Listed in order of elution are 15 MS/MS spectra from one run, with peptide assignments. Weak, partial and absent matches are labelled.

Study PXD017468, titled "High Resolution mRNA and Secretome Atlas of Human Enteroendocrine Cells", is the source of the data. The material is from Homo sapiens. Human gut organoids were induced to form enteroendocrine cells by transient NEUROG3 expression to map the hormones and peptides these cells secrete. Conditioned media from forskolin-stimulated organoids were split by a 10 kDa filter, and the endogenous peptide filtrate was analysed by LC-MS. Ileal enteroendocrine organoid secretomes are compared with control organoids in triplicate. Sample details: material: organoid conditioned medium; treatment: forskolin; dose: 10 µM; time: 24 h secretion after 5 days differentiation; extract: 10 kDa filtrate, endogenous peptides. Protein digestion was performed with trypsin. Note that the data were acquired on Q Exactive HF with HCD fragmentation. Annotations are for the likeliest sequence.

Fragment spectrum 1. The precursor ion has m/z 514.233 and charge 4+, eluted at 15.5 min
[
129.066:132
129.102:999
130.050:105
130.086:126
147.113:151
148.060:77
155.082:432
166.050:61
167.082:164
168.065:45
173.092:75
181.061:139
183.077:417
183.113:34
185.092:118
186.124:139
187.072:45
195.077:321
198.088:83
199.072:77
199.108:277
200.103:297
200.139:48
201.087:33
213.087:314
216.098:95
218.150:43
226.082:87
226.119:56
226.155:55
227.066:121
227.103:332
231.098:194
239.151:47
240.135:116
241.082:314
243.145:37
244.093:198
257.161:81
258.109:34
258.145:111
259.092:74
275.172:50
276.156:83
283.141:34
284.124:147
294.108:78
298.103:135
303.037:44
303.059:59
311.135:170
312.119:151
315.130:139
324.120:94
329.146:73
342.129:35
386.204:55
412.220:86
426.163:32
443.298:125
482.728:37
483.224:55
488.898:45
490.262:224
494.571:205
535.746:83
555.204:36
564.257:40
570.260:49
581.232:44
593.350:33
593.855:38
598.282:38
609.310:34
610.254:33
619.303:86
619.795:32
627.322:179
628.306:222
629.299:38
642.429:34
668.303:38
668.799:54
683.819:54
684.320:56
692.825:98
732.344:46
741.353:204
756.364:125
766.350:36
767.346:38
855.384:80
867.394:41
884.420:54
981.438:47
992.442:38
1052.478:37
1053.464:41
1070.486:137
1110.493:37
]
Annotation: 147.113 y1 +K, 275.172 y2 +Q, 490.262 y4 +SQ, 627.322 y5 +H, 756.364 y6 +E, 884.420 y7 +Q, 1070.486 y9 +GE, 535.746 y9++, 628.306 y11++ +GK, 692.825 y12++ +E, 741.353 y13++ +P, 494.571 y13+++, 259.092 b2 +EE, 129.102 y1-H2O, 130.086 y1-NH3, 257.161 y2-H2O, 258.145 y2-NH3, 386.204 y3-NH3, 609.310 y5-H2O, 867.394 y7-NH3, 1052.478 y9-H2O, 1053.464 y9-NH3, 619.303 y11-H2O++, 619.795 y11-NH3++, 683.819 y12-H2O++, 684.320 y12-NH3++, 732.344 y13-H2O++, 241.082 b2-H2O, 312.119 b3-H2O, 555.204 b5-H2O, 231.098 a2, 243.145 int. GKG, 284.124 int. PEG, 311.135 int. EAQ-H2O, 315.130 int. AQD, 324.120 int. DPE-H2O, 329.146 int. EAQ, 342.129 int. DPE, 412.220 int. PEGK, 598.282 int. PEGKGE
Peptide matches:
1. EEAQDPEGKGEQEHSQQK (confident)
Calculated mass: 2052.8985 Da
Matched intensity: 46%

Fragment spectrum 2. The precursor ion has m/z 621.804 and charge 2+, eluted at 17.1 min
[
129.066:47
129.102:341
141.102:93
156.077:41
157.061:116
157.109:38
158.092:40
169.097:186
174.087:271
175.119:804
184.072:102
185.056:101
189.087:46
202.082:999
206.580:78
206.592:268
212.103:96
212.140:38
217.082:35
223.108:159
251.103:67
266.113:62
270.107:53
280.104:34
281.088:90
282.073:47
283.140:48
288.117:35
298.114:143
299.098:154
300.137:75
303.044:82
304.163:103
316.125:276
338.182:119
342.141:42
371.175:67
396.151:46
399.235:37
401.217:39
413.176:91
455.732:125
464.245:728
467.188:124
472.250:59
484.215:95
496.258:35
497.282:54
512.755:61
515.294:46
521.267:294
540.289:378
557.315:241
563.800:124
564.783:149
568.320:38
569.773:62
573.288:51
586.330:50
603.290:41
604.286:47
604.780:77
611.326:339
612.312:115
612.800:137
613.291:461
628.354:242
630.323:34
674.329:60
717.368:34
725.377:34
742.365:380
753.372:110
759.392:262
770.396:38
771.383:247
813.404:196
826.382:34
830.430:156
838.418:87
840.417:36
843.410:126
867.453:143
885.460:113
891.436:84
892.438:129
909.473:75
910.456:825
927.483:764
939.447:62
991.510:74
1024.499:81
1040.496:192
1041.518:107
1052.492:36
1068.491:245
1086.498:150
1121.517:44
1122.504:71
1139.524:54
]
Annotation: 175.119 y1 +R, 304.163 y2 +E, 557.315 y4 +PR, 628.354 y5 +A, 759.392 y6 +M, 830.430 y7 +A, 927.483 y8 +P, 464.245 y8++, 1041.518 y9 +N, 521.267 y9++, 564.783 y10++ +S, 202.082 b2 +NS, 316.125 b3 +N, 413.176 b4 +P, 484.215 b5 +A, 939.447 b9, 1068.491 b10 +E, 157.109 y1-H2O, 158.092 y1-NH3, 540.289 y4-NH3, 611.326 y5-NH3, 742.365 y6-NH3, 813.404 y7-NH3, 909.473 y8-H2O, 910.456 y8-NH3, 455.732 y8-NH3++, 1024.499 y9-NH3, 512.755 y9-NH3++, 184.072 b2-H2O, 185.056 b2-NH3, 298.114 b3-H2O, 299.098 b3-NH3, 396.151 b4-NH3, 467.188 b5-NH3, 174.087 a2, 1040.496 a10, 612.800 p-H2O++, 613.291 p-NH3++, 141.102 int. PA-CO, 169.097 int. PA, 212.103 int. NP, 283.140 int. NPA, 300.137 int. PAM, 371.175 int. PAMA
Peptide matches:
1. NSNPAMAPRER (confident)
Calculated mass: 1241.5935 Da
Matched intensity: 70%

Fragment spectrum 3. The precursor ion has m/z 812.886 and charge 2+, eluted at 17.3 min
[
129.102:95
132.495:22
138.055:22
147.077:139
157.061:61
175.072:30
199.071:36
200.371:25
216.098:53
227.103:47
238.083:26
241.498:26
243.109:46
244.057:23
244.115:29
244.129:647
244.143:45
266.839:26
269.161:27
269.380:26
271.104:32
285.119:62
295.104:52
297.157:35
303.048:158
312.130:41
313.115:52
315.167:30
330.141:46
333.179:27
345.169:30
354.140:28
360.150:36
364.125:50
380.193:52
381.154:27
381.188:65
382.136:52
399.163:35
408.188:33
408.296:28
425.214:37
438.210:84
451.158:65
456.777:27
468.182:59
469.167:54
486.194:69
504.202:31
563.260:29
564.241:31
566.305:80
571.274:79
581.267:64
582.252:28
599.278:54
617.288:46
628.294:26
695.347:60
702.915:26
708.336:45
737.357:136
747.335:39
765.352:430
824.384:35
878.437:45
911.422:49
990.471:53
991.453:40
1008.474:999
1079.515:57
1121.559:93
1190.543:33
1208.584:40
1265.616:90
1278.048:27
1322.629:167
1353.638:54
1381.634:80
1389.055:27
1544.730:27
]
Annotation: 147.077 y1 +Q, 244.129 y2 +P, 381.188 y3 +H, 438.210 y4 +G, 566.305 y5 +K, 695.347 y6 +E, 824.384 y7 +E, 911.422 y8 +S, 1008.474 y9 +P, 1121.559 y10 +L, 1208.584 y11 +S, 1265.616 y12 +G, 1322.629 y13 +G, 175.072 b2 +SS, 360.150 b4 +QG, 504.202 b6 +GS, 617.288 b7 +L, 1381.634 b14, 227.103 y2-NH3, 990.471 y9-H2O, 991.453 y9-NH3, 157.061 b2-H2O, 285.119 b3-H2O, 399.163 b5-H2O, 486.194 b6-H2O, 599.278 b7-H2O, 1353.638 a14, 216.098 int. SQ, 243.109 int. QGG, 297.157 int. EKG-H2O, 315.167 int. EKG, 330.141 int. SQGG, 571.274 int. PSEEK, 628.294 int. PSEEKG
Peptide matches:
1. SSQGGSLPSEEKGHPQ (confident)
Calculated mass: 1623.7489 Da
Matched intensity: 60%

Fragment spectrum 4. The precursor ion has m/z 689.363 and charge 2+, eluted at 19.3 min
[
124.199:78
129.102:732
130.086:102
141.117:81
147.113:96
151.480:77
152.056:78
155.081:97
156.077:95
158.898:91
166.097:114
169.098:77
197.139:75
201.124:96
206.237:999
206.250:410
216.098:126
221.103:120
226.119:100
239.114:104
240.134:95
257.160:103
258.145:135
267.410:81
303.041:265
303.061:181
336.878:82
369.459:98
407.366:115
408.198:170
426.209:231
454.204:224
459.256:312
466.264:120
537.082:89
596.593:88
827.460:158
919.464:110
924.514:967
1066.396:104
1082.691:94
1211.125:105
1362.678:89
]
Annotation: 147.113 y1 +K, 459.256 y4 +PSQ, 827.460 y8, 924.514 y9 +P, 216.098 b2 +TN, 454.204 b4 +TH, 919.464 b9, 129.102 y1-H2O, 130.086 y1-NH3, 257.160 y2-H2O, 258.145 y2-NH3, 426.209 a4, 466.264 int. PPASL
Peptide matches:
1. TNTHPPASLPSQK (fairly confident)
Calculated mass: 1376.7048 Da
Matched intensity: 44%

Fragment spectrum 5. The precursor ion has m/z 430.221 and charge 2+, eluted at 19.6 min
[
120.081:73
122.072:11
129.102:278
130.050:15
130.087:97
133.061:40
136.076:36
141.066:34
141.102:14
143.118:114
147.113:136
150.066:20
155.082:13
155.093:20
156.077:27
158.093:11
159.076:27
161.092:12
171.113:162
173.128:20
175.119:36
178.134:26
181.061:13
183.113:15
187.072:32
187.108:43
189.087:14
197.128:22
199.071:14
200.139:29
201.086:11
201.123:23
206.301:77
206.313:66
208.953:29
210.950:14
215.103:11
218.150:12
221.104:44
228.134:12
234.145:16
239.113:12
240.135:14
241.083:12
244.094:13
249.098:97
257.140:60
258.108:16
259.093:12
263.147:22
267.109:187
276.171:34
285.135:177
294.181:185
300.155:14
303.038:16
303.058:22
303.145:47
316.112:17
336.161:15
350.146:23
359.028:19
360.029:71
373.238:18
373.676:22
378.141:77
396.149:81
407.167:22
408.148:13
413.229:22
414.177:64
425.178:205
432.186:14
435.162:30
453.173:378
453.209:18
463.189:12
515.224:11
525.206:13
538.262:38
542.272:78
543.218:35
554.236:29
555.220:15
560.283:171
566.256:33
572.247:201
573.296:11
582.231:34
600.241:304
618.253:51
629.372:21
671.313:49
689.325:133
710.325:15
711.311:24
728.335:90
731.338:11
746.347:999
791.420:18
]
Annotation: 147.113 y1 +K, 294.181 y2 +F, 560.283 y4 +EH, 689.325 y5 +E, 746.347 y6 +G, 373.676 y6++, 171.113 b2 +LG, 300.155 b3 +E, 566.256 b5 +EH, 129.102 y1-H2O, 130.087 y1-NH3, 276.171 y2-H2O, 413.229 y3-H2O, 542.272 y4-H2O, 671.313 y5-H2O, 336.161 y5-H2O++, 728.335 y6-H2O, 143.118 a2, 538.262 a5, 316.112 int. GEE, 378.141 int. EEH-H2O, 396.149 int. EEH, 414.177 int. EHF, 453.173 int. GEEH, 543.218 int. EEHF, 120.081 imm F
Peptide matches:
1. LGEEHFK (fairly confident)
Calculated mass: 858.4236 Da
Matched intensity: 55%

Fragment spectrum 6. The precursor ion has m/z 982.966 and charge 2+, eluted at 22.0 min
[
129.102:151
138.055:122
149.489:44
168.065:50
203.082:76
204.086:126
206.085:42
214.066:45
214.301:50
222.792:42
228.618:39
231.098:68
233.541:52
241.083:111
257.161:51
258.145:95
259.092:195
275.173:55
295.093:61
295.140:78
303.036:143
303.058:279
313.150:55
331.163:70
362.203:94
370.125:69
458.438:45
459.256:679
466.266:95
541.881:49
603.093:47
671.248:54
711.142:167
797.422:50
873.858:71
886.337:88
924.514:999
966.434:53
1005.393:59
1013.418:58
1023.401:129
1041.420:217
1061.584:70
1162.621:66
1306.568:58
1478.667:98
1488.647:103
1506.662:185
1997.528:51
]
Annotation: 275.173 y2 +QK, 362.203 y3 +S, 459.256 y4 +P, 924.514 y9, 1061.584 y10 +H, 1162.621 y11 +T, 259.092 b2 +EE, 1041.420 b9, 1306.568 b12 +PPA, 1506.662 b14 +SL, 129.102 y1-H2O, 257.161 y2-H2O, 258.145 y2-NH3, 241.083 b2-H2O, 370.125 b3-H2O, 671.248 b6-H2O, 886.337 b8-H2O, 1023.401 b9-H2O, 1488.647 b14-H2O, 231.098 a2, 1013.418 a9, 1478.667 a14, 295.140 int. PSQ-H2O, 313.150 int. PSQ, 466.266 int. PPASL
Peptide matches:
1. EEEEATNTHPPASLPSQK (fairly confident)
Calculated mass: 1963.9123 Da
Matched intensity: 68%

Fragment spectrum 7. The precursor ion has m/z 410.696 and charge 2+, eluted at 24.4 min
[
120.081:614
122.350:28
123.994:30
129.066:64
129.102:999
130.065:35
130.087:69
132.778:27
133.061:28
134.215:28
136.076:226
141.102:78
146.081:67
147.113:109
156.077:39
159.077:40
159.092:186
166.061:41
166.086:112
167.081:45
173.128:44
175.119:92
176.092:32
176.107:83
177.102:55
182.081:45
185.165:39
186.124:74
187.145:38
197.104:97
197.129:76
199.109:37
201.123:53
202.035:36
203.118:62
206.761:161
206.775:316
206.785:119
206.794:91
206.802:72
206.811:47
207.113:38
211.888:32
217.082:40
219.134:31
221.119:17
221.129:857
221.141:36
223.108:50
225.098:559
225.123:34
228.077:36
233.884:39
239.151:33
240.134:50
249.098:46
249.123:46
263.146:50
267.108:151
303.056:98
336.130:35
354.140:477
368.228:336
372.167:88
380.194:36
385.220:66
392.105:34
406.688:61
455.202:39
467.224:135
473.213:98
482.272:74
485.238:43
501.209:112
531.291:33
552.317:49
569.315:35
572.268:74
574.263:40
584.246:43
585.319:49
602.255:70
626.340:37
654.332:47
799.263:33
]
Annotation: 219.134 y2 +LS, 485.238 y4 +HE, 572.268 y5 +S, 249.123 b2 +TF, 473.213 b4 +SH, 602.255 b5 +E, 201.123 y2-H2O, 467.224 y4-H2O, 455.202 b4-H2O, 584.246 b5-H2O, 221.129 a2, 574.263 a5, 336.130 int. SHE-H2O, 354.140 int. SHE, 372.167 int. FSH, 380.194 int. HEL, 501.209 int. FSHE, 120.081 imm F
Peptide matches:
1. TFSHELS (tentative)

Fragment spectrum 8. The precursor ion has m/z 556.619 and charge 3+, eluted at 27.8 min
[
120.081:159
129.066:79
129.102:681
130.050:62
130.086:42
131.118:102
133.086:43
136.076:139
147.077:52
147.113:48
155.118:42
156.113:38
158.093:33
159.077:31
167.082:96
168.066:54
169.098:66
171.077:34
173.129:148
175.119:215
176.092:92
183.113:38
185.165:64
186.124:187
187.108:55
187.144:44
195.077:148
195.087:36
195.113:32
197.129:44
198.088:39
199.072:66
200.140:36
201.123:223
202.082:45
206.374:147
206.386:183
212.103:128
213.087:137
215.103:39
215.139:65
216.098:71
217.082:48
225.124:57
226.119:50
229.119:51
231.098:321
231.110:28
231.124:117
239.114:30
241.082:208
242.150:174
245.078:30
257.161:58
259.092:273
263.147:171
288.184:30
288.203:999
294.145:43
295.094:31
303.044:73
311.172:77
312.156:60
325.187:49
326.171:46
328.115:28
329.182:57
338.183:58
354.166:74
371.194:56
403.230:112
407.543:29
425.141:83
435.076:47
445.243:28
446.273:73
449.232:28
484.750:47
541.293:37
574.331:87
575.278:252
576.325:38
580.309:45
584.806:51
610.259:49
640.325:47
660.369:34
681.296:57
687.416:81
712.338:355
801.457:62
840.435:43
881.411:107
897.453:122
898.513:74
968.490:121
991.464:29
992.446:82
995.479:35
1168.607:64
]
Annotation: 175.119 y1 +R, 288.203 y2 +L, 403.230 y3 +D, 575.278 y5 +GD, 712.338 y6 +H, 840.435 y7 +K, 897.453 y8 +G, 449.232 y8++, 968.490 y9 +A, 484.750 y9++, 541.293 y10++ +L, 1168.607 y11 +S, 584.806 y11++, 259.092 b2 +EE, 158.093 y1-NH3, 640.325 y12-NH3++, 241.082 b2-H2O, 354.166 b3-H2O, 231.098 a2, 242.150 int. LAG, 257.161 int. AGK, 311.172 int. LQS-H2O, 329.182 int. LQS, 371.194 int. ELQ, 425.141 int. HGDD
Peptide matches:
1. EELQSLAGKHGDDLR (confident)
Calculated mass: 1666.8275 Da
Matched intensity: 40%

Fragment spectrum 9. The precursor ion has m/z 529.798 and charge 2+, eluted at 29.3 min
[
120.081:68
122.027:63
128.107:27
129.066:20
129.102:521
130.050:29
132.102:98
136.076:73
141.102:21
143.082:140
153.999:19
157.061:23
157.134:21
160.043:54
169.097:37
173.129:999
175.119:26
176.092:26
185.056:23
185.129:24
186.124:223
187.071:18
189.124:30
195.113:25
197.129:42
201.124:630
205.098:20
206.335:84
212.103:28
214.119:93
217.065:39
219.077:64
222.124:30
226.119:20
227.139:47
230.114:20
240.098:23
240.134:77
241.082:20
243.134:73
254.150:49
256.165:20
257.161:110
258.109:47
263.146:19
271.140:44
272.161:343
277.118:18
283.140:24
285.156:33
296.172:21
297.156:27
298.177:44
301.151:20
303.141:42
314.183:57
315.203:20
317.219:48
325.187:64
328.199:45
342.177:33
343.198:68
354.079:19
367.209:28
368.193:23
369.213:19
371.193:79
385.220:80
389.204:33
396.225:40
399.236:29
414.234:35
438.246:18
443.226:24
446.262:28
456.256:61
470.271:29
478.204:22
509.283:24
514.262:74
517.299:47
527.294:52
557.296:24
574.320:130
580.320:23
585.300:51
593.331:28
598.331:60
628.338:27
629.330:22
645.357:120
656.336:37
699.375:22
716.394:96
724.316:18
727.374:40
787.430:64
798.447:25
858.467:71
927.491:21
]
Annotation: 132.102 y1 +L, 389.204 y3 +QE, 517.299 y4 +K, 574.320 y5 +G, 645.357 y6 +A, 716.394 y7 +A, 787.430 y8 +A, 858.467 y9 +A, 201.124 b2 +SL, 272.161 b3 +A, 343.198 b4 +A, 414.234 b5 +A, 798.447 b9, 927.491 b10 +E, 243.134 y2-H2O, 371.193 y3-H2O, 557.296 y5-NH3, 254.150 b3-H2O, 325.187 b4-H2O, 396.225 b5-H2O, 173.129 a2, 315.203 a4, 129.066 int. AG, 143.082 int. AA, 157.134 int. LA-CO, 185.129 int. LA, 186.124 int. GK, 214.119 int. AAA, 230.114 int. QE-CO, 240.098 int. QE-H2O, 256.165 int. LAA, 257.161 int. KQ, 258.109 int. QE, 271.140 int. AAAG, 285.156 int. AAAA, 314.183 int. GKQ, 328.199 int. AAGK, 385.220 int. AGKQ, 443.226 int. GKQE
Peptide matches:
1. SLAAAAGKQEL (confident)
Calculated mass: 1057.5768 Da
Matched intensity: 62%

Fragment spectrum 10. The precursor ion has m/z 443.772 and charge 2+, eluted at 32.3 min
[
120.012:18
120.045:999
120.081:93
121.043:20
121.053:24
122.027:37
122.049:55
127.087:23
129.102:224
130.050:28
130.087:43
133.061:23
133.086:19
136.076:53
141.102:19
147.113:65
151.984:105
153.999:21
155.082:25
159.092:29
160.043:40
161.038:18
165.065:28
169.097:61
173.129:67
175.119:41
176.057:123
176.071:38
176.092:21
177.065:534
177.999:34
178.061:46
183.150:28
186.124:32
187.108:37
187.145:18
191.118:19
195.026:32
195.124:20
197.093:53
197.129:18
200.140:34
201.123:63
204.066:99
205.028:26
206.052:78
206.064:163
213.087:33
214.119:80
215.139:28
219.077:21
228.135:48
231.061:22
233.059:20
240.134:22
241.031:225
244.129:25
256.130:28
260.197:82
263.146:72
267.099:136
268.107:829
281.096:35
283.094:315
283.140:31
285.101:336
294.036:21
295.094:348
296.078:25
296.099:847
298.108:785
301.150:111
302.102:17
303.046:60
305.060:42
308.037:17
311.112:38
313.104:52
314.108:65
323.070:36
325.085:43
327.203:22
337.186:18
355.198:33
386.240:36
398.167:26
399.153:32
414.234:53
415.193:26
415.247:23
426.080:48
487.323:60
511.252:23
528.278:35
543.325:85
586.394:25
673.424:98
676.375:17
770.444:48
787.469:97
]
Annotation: 147.113 y1 +K, 260.197 y2 +L, 487.323 y4 +NI, 586.394 y5 +V, 673.424 y6 +S, 787.469 y7 +N, 214.119 b2 +VN, 301.150 b3 +S, 129.102 y1-H2O, 130.087 y1-NH3, 770.444 y7-NH3, 197.093 b2-NH3, 283.140 b3-H2O, 186.124 a2
Peptide matches:
1. VNSVNILK (fairly confident)
Calculated mass: 885.5284 Da
Matched intensity: 11%

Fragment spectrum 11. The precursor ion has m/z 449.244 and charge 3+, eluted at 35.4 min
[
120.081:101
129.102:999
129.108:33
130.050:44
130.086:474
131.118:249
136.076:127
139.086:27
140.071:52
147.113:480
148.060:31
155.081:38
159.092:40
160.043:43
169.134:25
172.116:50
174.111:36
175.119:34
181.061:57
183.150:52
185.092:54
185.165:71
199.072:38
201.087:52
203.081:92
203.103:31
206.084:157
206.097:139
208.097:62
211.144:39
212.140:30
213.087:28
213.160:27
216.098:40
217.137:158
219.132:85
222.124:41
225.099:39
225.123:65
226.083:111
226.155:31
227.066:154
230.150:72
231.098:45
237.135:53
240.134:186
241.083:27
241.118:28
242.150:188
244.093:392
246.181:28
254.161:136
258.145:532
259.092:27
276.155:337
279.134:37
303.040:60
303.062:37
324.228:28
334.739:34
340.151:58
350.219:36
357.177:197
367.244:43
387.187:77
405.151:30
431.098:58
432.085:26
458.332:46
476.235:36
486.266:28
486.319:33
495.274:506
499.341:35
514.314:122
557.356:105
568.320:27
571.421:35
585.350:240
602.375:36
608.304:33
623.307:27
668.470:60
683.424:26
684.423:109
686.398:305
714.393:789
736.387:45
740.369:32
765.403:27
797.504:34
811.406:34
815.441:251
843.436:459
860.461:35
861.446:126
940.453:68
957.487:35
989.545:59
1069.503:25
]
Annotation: 147.113 y1 +K, 276.155 y2 +E, 203.103 y3++ +E, 476.235 y4 +A, 623.307 y5 +F, 736.387 y6 +L, 989.545 y8 +PR, 495.274 y8++, 242.150 b2 +IQ, 357.177 b3 +D, 129.102 y1-H2O, 130.086 y1-NH3, 258.145 y2-H2O, 387.187 y3-H2O, 486.266 y8-H2O++, 608.304 y10-NH3++, 225.123 b2-NH3, 340.151 b3-NH3, 367.244 int. PRL, 514.314 int. PRLF, 585.350 int. PRLFA, 714.393 int. PRLFAE, 120.081 imm F
Peptide matches:
1. IQDPRLFAEEK (confident)
Calculated mass: 1344.7038 Da
Matched intensity: 49%

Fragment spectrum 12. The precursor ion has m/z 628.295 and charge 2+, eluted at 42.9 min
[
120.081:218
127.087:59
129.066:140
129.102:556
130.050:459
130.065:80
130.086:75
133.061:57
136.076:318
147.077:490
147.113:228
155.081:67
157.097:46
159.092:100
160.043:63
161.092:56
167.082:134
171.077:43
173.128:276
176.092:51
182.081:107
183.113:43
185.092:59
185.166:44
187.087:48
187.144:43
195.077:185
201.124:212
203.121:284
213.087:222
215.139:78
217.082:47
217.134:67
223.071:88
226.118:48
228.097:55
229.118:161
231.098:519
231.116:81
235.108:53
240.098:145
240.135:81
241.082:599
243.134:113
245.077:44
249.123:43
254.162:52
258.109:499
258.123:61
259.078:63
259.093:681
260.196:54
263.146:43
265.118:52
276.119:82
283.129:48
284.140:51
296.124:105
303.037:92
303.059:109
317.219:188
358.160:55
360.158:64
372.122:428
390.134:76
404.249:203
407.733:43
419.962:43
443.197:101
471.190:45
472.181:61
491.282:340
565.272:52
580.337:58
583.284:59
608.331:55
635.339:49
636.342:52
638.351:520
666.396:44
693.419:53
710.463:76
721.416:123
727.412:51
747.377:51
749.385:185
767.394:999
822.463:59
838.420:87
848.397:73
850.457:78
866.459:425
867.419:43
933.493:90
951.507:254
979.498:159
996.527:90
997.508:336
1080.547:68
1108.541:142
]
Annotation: 147.113 y1 +K, 260.196 y2 +L, 317.219 y3 +G, 404.249 y4 +S, 491.282 y5 +S, 638.351 y6 +F, 767.394 y7 +E, 866.459 y8 +V, 997.508 y9 +M, 259.093 b2 +EE, 390.134 b3 +M, 129.102 y1-H2O, 130.086 y1-NH3, 749.385 y7-H2O, 979.498 y9-H2O, 1108.541 y10-H2O, 241.082 b2-H2O, 372.122 b3-H2O, 471.190 b4-H2O, 231.098 a2, 201.124 int. VE-CO, 203.121 int. MV-CO, 229.118 int. VE, 231.116 int. MV, 235.108 int. FS, 360.158 int. EMV, 120.081 imm F
Peptide matches:
1. EEMVEFSSGLK (fairly confident)
Calculated mass: 1254.5802 Da
Matched intensity: 52%

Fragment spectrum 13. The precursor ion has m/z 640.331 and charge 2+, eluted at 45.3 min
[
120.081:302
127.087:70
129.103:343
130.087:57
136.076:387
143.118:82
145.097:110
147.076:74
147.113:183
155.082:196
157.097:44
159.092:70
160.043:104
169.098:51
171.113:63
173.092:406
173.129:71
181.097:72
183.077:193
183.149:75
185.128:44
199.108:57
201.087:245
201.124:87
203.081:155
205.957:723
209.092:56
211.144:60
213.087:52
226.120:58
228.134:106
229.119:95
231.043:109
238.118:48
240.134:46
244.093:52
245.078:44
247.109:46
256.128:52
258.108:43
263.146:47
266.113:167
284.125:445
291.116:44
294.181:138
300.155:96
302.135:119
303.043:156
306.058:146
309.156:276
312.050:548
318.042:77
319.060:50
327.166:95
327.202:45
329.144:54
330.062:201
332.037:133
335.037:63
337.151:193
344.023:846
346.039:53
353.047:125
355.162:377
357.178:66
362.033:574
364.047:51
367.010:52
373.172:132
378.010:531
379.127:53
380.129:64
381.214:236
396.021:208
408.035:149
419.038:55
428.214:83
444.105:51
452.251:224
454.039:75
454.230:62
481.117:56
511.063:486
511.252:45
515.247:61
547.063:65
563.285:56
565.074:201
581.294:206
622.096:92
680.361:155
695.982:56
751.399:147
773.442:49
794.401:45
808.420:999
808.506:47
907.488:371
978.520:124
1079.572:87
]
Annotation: 147.113 y1 +K, 294.181 y2 +F, 381.214 y3 +S, 452.251 y4 +A, 581.294 y5 +E, 680.361 y6 +V, 751.399 y7 +A, 808.420 y8 +G, 907.488 y9 +V, 978.520 y10 +A, 1079.572 y11 +T, 201.087 b2 +EA, 302.135 b3 +T, 373.172 b4 +A, 129.103 y1-H2O, 130.087 y1-NH3, 563.285 y5-H2O, 183.077 b2-H2O, 284.125 b3-H2O, 355.162 b4-H2O, 454.230 b5-H2O, 511.252 b6-H2O, 173.092 a2, 228.134 int. AVG, 300.155 int. AVE, 327.202 int. VGAV, 357.178 int. GAVE, 120.081 imm F
Peptide matches:
1. EATAVGAVEASFK (confident)
Calculated mass: 1278.6456 Da
Matched intensity: 38%

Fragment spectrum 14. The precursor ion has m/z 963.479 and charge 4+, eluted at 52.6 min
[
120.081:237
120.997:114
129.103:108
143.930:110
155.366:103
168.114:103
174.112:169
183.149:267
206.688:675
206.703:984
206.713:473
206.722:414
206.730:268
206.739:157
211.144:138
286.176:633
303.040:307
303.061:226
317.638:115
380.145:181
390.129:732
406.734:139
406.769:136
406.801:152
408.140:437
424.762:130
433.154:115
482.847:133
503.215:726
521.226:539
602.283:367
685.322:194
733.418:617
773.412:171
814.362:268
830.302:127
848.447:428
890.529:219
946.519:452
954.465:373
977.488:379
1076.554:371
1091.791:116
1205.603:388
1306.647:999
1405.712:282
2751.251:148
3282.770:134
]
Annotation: -
Peptide matches: unknown

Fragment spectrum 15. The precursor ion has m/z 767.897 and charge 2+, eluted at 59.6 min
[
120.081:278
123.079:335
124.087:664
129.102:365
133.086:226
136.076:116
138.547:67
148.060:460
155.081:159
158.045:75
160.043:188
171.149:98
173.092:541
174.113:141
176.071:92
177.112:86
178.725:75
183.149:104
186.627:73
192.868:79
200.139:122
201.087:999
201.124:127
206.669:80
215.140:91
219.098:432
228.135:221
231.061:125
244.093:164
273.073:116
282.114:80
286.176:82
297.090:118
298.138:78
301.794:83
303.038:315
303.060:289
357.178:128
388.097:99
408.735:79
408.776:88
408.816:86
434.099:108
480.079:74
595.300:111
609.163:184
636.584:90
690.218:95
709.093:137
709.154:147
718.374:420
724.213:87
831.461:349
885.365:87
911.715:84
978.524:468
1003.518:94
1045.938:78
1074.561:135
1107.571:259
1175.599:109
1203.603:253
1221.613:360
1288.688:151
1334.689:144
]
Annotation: 148.060 y1 +E, 219.098 y2 +A, 718.374 y6, 831.461 y7 +L, 978.524 y8 +F, 1107.571 y9 +E, 1221.613 y10 +N, 1334.689 y11 +L, 201.087 b2 +AE, 1074.561 b9, 1203.603 b10 +E, 173.092 a2, 286.176 a3, 200.139 int. LN-CO, 215.140 int. LT, 228.135 int. LN, 244.093 int. NE, 357.178 int. ELN, 120.081 imm F
Peptide matches:
1. AELNEFLTRELAE (confident)
Calculated mass: 1533.7675 Da
Matched intensity: 48%